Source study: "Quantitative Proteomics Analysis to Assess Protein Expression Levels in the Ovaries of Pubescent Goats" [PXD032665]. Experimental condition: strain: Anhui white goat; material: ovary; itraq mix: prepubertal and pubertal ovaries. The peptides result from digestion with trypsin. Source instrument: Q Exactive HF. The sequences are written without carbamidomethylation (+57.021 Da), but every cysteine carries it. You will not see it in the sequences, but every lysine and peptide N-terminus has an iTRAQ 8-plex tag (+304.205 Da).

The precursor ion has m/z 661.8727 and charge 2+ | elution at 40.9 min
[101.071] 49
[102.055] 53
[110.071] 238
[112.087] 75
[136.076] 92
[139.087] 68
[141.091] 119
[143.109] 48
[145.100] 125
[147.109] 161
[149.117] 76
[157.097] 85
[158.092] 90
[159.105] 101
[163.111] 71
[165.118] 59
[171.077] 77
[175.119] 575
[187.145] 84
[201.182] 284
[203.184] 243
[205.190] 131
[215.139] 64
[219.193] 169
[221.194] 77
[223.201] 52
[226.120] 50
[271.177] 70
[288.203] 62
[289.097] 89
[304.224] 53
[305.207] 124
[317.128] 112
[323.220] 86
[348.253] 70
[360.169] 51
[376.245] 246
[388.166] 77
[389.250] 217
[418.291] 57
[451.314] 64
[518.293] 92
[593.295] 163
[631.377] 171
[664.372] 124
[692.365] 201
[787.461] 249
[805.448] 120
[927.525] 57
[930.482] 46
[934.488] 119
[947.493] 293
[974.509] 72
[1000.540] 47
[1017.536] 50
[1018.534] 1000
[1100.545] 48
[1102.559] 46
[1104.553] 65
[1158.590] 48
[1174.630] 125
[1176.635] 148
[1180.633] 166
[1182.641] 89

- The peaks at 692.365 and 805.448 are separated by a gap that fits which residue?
  The step is 113.083; leucine or isoleucine (L/I) has residue mass 113.084 and matches it.

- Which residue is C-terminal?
  Arginine [R].

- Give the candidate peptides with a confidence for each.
  ACGVLETIR (0.99)

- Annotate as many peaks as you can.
  102.055: imm. E, 112.087: imm. R-NH3, 158.092: y1-NH3, 175.119: y1, 271.177: y2-NH3, 288.203: y2, 317.128: int(CGV), 348.253: a1, 376.245: b1, 389.250: y3, 518.293: y4, 593.295: b3, 631.377: y5, 664.372: a4, 692.365: b4, 787.461: y7, 805.448: b5, 930.482: y8-NH3, 934.488: b6, 947.493: y8, 1017.536: b7-H2O

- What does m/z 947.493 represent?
  m/z 947.493 = y8; the last 8 residues (CGVLETIR), charge 1+.

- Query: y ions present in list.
  y1, y2, y3, y4, y5, y7 and y8.

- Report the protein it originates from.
  Unconventional myosin-Va (MYO5A, A0A452FET7), residues 702 to 710; it is shared, with other genes numbering 14.

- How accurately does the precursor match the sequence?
  -1.7 ppm, based on a calculated m/z of 661.8738.